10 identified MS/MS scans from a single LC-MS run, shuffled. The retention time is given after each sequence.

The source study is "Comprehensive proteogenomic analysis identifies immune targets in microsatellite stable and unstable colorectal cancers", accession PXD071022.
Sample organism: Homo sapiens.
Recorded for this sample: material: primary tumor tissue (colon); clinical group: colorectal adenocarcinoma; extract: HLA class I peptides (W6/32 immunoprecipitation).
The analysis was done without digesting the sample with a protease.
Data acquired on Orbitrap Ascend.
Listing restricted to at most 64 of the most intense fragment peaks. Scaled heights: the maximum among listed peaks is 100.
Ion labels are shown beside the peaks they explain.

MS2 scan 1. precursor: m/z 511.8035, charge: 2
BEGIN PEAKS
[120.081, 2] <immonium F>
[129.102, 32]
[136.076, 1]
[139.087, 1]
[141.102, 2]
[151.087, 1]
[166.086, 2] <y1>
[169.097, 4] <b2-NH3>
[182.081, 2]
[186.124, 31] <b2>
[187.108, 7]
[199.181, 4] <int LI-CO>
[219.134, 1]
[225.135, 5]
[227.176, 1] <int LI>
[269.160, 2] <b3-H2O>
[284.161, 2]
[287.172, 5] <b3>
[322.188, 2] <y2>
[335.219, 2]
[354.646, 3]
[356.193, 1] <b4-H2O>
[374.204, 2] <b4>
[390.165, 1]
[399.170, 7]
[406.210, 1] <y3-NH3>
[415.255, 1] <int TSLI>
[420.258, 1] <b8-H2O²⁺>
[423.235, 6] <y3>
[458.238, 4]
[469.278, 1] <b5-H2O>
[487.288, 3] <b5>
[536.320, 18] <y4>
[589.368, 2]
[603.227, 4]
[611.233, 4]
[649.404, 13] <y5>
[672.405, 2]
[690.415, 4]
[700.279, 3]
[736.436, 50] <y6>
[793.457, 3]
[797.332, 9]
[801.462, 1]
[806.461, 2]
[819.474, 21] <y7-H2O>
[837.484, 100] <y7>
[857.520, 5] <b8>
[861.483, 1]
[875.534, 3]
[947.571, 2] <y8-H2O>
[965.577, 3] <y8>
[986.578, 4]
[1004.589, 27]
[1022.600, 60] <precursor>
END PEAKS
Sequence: GKTSLITRF
Confidence: high, 99%
Elution time: 56.6 minutes

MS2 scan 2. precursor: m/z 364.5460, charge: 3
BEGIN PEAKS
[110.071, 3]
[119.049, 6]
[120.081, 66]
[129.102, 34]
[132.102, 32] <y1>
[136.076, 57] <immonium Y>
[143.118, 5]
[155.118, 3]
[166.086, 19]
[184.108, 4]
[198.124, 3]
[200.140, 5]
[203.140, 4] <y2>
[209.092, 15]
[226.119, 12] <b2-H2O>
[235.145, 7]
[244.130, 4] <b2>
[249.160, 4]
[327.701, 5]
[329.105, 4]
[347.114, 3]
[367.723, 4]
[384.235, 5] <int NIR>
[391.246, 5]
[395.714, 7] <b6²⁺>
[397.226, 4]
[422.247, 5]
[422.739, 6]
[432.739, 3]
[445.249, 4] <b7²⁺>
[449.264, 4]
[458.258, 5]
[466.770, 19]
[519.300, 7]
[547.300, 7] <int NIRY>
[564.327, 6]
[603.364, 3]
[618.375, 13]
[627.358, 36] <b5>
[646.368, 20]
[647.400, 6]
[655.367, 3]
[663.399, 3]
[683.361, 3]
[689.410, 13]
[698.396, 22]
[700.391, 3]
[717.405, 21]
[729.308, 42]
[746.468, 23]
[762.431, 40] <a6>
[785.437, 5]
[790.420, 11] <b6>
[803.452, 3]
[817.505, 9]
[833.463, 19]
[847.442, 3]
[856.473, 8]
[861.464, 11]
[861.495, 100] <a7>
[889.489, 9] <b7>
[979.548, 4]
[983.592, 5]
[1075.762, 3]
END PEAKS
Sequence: DKNIRYVAL
Confidence: high, 99%
Elution time: 57.3 minutes

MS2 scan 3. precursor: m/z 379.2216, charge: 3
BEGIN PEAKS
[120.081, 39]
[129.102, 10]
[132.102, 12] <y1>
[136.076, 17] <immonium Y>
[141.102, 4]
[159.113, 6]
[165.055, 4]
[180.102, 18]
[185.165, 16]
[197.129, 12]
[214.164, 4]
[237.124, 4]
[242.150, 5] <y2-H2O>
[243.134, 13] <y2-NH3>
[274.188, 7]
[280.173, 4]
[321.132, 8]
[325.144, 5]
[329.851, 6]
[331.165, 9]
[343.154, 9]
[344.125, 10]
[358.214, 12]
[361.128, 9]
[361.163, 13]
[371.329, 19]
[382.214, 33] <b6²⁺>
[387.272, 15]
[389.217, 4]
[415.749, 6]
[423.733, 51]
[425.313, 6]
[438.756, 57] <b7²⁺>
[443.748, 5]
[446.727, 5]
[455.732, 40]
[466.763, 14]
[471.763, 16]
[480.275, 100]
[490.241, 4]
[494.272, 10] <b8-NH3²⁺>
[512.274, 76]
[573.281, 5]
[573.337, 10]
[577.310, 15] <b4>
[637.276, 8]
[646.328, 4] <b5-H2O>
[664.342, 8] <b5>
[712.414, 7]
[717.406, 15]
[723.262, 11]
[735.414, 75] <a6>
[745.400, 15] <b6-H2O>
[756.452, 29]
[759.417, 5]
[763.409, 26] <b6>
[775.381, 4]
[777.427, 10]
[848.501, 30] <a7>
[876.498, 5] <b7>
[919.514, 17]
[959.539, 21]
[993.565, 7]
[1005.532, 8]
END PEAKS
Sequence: RKYESVLQL
Confidence: high, 99%
Elution time: 66.9 minutes

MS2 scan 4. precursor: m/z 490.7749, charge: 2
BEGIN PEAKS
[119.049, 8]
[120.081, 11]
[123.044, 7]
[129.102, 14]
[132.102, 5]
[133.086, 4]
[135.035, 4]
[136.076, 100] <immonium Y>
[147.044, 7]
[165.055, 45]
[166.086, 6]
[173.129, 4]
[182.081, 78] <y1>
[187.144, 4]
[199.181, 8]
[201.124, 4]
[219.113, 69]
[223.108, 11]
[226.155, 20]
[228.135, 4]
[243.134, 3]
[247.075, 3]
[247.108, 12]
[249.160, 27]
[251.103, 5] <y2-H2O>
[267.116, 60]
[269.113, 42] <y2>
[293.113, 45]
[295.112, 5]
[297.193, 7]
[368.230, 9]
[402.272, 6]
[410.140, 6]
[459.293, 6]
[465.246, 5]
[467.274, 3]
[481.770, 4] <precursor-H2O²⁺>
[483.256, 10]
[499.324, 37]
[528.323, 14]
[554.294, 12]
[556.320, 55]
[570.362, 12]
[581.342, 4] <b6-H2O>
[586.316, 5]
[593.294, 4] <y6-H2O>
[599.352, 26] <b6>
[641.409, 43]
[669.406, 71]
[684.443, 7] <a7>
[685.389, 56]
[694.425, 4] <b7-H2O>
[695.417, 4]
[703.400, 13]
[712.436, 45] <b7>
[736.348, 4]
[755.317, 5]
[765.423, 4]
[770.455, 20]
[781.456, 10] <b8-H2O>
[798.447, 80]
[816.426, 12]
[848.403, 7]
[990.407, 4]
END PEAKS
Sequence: KQLASALSY
Confidence: high, 99%
Likely also present: YMDAPKAAL/2 at m/z 490.25, with y1 (132.102); b2 (295.112); y4 (402.272); b3 (410.140); y5 (499.324); y6 (570.362); y7 (685.389); y8 (816.426); b8 (848.403)
Elution time: 54.8 minutes

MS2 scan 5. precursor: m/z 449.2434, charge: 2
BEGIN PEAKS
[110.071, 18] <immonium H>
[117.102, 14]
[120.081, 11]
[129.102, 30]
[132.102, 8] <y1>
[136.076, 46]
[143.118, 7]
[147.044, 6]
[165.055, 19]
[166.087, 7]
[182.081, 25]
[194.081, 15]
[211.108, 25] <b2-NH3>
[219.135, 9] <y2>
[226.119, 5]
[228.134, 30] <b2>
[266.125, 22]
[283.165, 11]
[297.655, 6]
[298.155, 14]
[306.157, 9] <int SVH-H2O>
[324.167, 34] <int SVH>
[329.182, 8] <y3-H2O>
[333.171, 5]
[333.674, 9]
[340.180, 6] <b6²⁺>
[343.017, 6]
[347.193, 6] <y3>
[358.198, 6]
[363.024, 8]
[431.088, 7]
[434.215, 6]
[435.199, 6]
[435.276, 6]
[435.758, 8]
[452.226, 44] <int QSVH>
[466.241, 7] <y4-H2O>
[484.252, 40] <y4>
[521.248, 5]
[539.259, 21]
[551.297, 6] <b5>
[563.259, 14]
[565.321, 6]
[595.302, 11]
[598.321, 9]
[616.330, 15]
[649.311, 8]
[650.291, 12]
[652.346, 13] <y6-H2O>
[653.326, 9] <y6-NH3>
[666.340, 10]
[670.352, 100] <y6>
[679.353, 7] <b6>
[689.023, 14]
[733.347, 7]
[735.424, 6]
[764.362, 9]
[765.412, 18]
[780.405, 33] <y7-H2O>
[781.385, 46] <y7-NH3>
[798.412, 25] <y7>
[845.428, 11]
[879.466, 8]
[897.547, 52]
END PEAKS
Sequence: VQSVHQSL
Confidence: high, 99%
Elution time: 28.2 minutes

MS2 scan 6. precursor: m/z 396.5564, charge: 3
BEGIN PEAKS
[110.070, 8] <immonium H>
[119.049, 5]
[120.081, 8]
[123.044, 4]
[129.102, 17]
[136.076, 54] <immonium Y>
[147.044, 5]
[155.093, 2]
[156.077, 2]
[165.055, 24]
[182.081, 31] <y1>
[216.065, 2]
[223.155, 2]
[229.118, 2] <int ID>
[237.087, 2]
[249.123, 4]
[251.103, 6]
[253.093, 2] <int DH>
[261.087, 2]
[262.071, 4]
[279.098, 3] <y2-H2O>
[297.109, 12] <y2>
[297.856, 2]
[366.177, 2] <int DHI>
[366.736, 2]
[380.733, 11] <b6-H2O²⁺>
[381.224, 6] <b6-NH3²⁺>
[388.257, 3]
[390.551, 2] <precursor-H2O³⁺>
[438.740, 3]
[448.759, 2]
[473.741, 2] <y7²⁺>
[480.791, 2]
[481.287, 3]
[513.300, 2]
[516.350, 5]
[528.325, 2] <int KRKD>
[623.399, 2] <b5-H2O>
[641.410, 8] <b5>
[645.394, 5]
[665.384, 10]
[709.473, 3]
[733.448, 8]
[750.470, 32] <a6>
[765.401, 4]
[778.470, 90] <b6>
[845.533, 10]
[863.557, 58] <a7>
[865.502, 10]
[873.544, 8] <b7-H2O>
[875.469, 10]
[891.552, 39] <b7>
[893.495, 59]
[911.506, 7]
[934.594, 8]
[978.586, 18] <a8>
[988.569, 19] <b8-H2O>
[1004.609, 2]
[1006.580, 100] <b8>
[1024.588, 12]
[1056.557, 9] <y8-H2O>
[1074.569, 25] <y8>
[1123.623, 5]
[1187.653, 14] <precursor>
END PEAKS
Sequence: IKRKDHIDY
Confidence: high, 99%
Elution time: 18.7 minutes

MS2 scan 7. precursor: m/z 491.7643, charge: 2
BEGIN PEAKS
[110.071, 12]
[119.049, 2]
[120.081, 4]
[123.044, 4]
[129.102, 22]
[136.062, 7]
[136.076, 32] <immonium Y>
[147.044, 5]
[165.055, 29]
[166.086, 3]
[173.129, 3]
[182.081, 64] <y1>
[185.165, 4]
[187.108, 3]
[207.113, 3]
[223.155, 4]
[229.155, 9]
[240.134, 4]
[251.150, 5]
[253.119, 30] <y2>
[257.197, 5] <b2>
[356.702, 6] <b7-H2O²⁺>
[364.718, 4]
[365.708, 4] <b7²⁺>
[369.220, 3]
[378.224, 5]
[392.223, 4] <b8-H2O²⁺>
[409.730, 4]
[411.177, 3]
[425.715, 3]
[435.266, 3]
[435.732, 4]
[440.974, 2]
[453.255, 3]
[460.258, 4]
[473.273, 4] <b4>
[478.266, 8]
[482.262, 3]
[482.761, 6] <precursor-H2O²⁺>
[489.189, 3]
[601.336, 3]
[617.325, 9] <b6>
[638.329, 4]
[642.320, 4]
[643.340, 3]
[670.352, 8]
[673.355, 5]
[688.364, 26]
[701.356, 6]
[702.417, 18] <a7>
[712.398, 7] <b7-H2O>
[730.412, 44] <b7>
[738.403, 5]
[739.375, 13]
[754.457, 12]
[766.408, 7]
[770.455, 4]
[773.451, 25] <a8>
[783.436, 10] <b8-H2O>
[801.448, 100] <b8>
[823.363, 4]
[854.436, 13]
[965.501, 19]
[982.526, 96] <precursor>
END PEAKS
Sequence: KKSEGSLAY
Confidence: high, 99%
Elution time: 25.4 minutes

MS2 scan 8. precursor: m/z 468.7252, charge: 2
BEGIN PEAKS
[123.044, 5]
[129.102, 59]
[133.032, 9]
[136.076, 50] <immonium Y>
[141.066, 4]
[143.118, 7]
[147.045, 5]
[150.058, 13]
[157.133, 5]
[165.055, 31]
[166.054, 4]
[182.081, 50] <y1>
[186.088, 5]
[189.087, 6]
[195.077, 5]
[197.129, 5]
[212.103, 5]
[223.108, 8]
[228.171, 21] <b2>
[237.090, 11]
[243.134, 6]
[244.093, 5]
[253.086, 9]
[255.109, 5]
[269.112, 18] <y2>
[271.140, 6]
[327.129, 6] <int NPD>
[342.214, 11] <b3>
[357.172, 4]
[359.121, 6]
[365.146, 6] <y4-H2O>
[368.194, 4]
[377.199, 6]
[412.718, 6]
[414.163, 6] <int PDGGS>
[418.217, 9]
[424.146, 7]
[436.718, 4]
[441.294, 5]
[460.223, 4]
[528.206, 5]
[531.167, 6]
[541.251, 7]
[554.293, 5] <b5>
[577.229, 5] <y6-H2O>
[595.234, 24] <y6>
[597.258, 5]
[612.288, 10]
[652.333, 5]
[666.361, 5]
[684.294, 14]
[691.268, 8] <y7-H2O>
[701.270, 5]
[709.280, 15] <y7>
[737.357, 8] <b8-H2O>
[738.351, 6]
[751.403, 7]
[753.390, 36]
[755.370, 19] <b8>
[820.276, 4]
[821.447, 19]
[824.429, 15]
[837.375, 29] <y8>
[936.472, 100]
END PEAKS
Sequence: VKNPDGGSY
Confidence: high, 99%
Elution time: 21.3 minutes

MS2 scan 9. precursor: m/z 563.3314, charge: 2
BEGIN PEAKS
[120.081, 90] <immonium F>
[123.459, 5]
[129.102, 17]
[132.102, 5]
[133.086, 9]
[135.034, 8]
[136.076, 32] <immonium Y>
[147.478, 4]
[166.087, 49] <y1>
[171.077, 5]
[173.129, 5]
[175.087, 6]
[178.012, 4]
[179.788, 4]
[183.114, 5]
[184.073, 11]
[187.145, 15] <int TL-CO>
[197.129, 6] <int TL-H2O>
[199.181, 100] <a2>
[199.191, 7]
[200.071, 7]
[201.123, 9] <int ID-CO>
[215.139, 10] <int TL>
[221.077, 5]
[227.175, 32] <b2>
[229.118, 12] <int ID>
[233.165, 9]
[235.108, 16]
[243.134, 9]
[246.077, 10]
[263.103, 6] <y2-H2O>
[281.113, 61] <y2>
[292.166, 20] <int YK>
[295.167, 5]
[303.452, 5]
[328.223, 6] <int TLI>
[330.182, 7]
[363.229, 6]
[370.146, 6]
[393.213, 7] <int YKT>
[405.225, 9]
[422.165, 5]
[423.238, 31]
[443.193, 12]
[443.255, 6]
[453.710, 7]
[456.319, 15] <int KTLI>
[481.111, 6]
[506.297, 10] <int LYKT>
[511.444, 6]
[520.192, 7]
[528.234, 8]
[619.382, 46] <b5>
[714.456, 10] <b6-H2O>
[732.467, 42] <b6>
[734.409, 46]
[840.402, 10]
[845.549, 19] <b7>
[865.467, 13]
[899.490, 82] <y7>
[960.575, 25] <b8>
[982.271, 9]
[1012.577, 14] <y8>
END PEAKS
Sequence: LLYKTLIDF
Confidence: high, 99%
Elution time: 110.2 minutes

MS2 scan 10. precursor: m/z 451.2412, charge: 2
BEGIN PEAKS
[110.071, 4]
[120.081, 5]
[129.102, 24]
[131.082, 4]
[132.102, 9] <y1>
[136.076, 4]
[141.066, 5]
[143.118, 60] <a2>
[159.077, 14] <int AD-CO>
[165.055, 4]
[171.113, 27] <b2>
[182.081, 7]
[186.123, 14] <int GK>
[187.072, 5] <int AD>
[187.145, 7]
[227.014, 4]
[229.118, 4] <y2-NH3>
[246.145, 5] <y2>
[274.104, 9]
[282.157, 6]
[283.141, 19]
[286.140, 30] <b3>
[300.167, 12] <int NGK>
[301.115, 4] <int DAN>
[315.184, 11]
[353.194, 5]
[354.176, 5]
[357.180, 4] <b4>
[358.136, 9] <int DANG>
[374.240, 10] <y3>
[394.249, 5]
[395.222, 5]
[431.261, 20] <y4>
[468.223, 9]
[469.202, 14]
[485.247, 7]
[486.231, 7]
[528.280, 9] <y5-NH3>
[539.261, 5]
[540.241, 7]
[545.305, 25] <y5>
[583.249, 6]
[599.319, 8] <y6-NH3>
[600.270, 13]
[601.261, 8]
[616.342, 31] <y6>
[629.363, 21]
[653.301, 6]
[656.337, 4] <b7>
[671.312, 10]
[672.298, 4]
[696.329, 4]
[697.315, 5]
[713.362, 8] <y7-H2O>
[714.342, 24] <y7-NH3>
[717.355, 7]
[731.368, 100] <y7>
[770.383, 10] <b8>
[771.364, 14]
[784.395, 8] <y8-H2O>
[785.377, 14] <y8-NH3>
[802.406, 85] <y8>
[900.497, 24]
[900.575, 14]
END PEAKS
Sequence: VADANGKNL
Confidence: high, 99%
Elution time: 20.0 minutes